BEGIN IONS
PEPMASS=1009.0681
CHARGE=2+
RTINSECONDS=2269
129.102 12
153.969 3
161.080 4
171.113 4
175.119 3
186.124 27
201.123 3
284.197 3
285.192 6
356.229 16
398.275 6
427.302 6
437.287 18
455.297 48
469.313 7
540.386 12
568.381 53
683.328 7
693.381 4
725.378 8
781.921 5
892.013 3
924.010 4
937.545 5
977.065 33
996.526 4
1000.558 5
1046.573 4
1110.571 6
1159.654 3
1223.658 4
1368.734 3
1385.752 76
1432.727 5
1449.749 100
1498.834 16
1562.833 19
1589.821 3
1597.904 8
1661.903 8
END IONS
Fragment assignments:
  175.12 y1+
  996.53 y9+
  1110.57 y10+
  1223.66 y11+
  1449.75 y13+
  725.38 y13++
  1562.83 y14+
  781.92 y14++
  1661.90 y15+
  924.01 y17++
  171.11 b2+
  356.23 b4+
  455.30 b5+
  568.38 b6+
  1046.57 y10-CH4SO+
  1159.65 y11-CH4SO+
  1385.75 y13-CH4SO+
  1432.73 y13-NH3+
  693.38 y13-CH4SO++
  1498.83 y14-CH4SO+
  1597.90 y15-CH4SO+
  892.01 y17-CH4SO++
  437.29 b5-H2O+
  427.30 a5+
  540.39 a6+
  977.07 precursor-CH4SO++
  1000.56 precursor-NH3++
  186.12 int GK
  285.19 int VGK
  398.28 int GKVI
Possible peptides:
  AVGKVIPELNGKLTGM(+15.99)AFR, 90%
Modifications: oxidation on M16; Elemental formula: C90H153N25O25S; Calculated monoisotopic mass: 2016.1190 Da; Intensity explained: 91%; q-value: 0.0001; Taxon: Homo sapiens; Residues whose order the peaks leave open: A1-V2, G3-K4, P7-E8, G11-F18

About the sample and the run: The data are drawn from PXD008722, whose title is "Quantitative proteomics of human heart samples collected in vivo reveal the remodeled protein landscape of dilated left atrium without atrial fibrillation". organism=Homo sapiens. Proteins were cut into peptides with trypsin. Instrument = Q Exactive; fragmentation = HCD.